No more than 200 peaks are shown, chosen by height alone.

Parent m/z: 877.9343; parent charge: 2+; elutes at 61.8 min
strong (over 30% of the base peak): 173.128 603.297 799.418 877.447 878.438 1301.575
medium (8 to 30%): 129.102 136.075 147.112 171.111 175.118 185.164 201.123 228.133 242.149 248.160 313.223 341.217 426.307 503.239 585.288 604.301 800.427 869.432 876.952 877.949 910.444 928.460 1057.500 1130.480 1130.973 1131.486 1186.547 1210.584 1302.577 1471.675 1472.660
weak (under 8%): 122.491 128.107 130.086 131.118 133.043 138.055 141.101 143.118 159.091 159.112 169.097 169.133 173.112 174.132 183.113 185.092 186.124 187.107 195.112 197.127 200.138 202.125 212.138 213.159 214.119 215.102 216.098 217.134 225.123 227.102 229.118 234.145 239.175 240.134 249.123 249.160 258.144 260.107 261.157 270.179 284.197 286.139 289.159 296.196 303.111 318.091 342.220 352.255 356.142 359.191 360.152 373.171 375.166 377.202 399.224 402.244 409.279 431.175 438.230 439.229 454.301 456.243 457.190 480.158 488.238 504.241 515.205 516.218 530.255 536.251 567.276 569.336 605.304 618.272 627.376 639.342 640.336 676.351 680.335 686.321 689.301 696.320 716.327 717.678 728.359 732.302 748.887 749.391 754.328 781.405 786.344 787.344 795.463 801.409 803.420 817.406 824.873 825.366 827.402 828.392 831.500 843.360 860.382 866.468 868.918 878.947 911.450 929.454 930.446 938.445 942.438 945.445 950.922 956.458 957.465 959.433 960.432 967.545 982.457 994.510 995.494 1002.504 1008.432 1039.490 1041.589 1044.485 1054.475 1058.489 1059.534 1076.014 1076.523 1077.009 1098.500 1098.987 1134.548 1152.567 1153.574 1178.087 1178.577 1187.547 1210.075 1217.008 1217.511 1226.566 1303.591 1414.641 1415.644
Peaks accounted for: [(603.297, "y5+"), (799.418, "y7+"), (1301.575, "y11+"), (129.102, "y1-H2O+"), (604.301, "y5+ iso1"), (201.123, "internal ID-CO"), (341.217, "b4+"), (1302.577, "y11+ iso1"), (426.307, "a5+"), (313.223, "a4+"), (1186.547, "y10+"), (1057.500, "y9+"), (1471.675, "y13+"), (928.460, "y8+"), (800.427, "y7+ iso1"), (228.133, "internal GLG"), (585.288, "y5-H2O+"), (248.160, "y2+"), (171.111, "b2+"), (147.112, "y1+"), (910.444, "y8-H2O+"), (1187.547, "y10+ iso1"), (1152.567, "b11+"), (143.118, "a2+"), (1303.591, "y11+ iso2"), (356.142, "internal EEP"), (911.450, "y8-H2O+ iso1"), (1039.490, "y9-H2O+"), (956.458, "b9+"), (1153.574, "b11+ iso1"), (284.197, "b3+"), (130.086, "y1-NH3+"), (454.301, "b5+"), (377.202, "y3+"), (938.445, "b9-H2O+"), (229.118, "internal ID"), (359.191, "y3-H2O+"), (286.139, "internal GID"), (169.133, "internal PV-CO"), (781.405, "y7-H2O+"), (957.465, "b9+ iso1"), (605.304, "y5+ iso2"), (202.125, "internal ID-CO iso1"), (227.102, "internal EP"), (197.127, "internal PV"), (342.220, "b4+ iso1"), (488.238, "y4-H2O+"), (399.224, "internal LGID"), (457.190, "internal PEET")]
Best match: LGLGIDEEEPVPEETK
Conf.: 0.90
Modified residues: none; Elemental formula: C76H123N17O30; Monoisotopic mass: 1753.8622 Da; Mass error: -4.6 ppm; Share of listed intensity explained: 47%; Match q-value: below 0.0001; From protein: Heat shock protein 83 (A0A7M7GKI1); Location: 686-701; Taxon: Nasonia vitripennis; Neutral mass: 1753.854 Da

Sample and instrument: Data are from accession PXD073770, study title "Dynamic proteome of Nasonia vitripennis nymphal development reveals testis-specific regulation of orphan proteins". Species of origin: Nasonia vitripennis. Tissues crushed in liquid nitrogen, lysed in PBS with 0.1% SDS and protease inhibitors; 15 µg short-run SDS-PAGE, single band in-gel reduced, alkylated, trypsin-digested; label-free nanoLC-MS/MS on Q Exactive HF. Protein cleavage by trypsin. For these measurements the instrument was Q Exactive HF.